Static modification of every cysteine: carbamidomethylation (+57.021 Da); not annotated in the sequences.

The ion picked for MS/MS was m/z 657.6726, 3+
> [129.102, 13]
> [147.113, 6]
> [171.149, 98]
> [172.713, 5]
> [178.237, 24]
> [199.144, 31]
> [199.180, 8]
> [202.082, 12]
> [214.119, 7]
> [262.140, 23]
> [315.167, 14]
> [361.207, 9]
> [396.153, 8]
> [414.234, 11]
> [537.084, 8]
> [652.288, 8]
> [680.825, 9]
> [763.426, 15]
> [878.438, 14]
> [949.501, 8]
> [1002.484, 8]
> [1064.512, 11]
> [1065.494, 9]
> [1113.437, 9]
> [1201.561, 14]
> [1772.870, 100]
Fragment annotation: 147.113 is y1, 262.140 is y2, 361.207 is y3, 763.426 is y7, 878.438 is y8, 949.501 is y9, 1064.512 is y10, 1201.561 is y11, 1772.870 is y17, 199.144 is b2, 129.102 is y1-H2O, 171.149 is a2, 202.082 is int SN, 315.167 is int SNL, 414.234 is int VSNL
Putative peptide: VVSNLVSAHDAN[Deamidated]STLTVDK, probability 98%
Mods: deamidation on N12; Chemical formula: C83H139N23O32; Monoisotopic mass: 1969.9956 Da; Precursor error: +0.2 ppm; Matched intensity: 79%; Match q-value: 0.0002; Residues whose order the peaks leave open: S3-A8, S13-T16

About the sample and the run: Organisms in this study: Spodoptera frugiperda and Trichoplusia ni. Conditions of this sample: strain: High Five; material: cells; extract: tryptic peptides, high pH reversed-phase prefractionated; method: MaxQuant Andromeda peak list, HCD FTMS. The digesting enzyme was trypsin. Charge deconvolution was applied to those fragments whose charge was readable.